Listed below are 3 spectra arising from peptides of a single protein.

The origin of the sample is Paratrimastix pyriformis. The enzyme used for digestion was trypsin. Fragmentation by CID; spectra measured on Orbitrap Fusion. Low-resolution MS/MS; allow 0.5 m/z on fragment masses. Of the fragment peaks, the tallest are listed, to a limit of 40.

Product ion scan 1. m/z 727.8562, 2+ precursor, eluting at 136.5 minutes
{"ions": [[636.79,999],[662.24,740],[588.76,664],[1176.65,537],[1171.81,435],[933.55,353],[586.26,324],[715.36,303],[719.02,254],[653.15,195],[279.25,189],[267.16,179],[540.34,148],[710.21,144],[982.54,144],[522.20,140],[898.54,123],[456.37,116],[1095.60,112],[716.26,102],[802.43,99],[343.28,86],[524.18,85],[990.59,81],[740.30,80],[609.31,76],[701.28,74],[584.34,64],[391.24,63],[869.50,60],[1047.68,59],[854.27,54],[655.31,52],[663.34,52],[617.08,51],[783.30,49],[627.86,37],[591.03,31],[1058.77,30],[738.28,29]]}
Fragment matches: 279.25 = y2; 391.24 = y3-NH3; 456.37 = b2-NH3; 522.20 = y5; 586.26 = b3; 653.15 = y6; 715.36 = b4; 716.26 = b4 isotope; 719.02 = parent-H2O++; 740.30 = y7; 802.43 = b5; 869.50 = y8; 933.55 = b6; 982.54 = y9; 990.59 = b7; 1047.68 = b8; 1176.65 = b9
ID: [TMT6plex]-DQIESMGGEFL
P(correct): 99%

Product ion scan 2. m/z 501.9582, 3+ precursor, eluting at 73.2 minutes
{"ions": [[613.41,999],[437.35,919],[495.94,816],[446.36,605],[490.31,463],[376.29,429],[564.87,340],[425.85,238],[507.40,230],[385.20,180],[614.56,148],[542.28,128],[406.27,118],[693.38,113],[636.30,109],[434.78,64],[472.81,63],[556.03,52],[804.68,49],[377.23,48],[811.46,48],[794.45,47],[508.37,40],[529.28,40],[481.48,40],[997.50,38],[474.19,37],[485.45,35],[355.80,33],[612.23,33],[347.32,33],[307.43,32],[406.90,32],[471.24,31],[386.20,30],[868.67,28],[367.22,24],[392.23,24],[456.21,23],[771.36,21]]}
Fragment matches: 307.43 = b5++; 355.80 = b6++; 376.29 = y1; 377.23 = y1 isotope; 406.27 = b7++; 425.85 = b8-H2O++; 434.78 = b8++; 437.35 = y6-H2O++; 446.36 = y6++; 471.24 = b3; 472.81 = y7-H2O++; 490.31 = b9-H2O++ or y2-NH3; 495.94 = parent-H2O+++; 507.40 = y2; 542.28 = b4; 564.87 = b10++; 613.41 = b5; 614.56 = b5 isotope; 636.30 = y3; 693.38 = y4; 794.45 = y5; 811.46 = b7; 997.50 = b9
ID: [TMT6plex]-VAAAAPTGEMK[TMT6plex]
P(correct): 99%

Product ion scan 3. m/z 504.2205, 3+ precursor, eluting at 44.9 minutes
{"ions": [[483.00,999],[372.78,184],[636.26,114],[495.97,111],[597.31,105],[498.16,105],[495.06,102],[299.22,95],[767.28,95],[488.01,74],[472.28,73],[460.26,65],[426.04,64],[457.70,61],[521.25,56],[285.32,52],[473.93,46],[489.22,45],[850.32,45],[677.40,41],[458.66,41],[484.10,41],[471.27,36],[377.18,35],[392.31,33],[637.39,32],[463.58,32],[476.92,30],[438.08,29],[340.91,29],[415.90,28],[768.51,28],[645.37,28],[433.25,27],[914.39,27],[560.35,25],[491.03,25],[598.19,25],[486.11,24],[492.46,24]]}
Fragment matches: 299.22 = b3++; 372.78 = b4++; 392.31 = y3; 457.70 = y7++; 460.26 = b2; 495.97 = b6++; 498.16 = parent-H2O+++; 521.25 = y4; 560.35 = b7++; 597.31 = b3; 598.19 = b3 isotope; 636.26 = y5; 637.39 = y5 isotope; 767.28 = y6; 914.39 = y7
ID: [TMT6plex]-MVHM[Oxidation]MDEC[Carbamidomethyl]GR
P(correct): 98%

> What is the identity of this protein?
NAD(P) transhydrogenase, mitochondrial (PAPYR_8461, B0F474).

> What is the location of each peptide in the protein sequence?
VAAAAPTGEMK (317-327), DQIESMGGEFL (743-753), MVHMMDECGR (872-881).

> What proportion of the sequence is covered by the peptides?
32 out of 1151 residues (3%).